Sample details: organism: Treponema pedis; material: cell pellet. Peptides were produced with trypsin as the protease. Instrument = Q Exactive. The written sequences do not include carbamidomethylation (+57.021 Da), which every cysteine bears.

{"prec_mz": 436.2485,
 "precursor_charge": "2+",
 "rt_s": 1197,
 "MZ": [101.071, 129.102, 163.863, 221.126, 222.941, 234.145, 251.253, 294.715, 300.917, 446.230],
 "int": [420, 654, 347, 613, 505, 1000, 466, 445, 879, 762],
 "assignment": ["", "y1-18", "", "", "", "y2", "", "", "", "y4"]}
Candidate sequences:
1) KPSLPDSK: highly likely
Molecular formula: C38H66N10O13
Mass error: +1.6 ppm
Share of listed intensity explained: 40%
Bond coverage: 2 of 7
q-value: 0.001
Precursor neutral mass: 870.482 Da
Residues the ladder does not order: K1-L4, P5-D6, S7-K8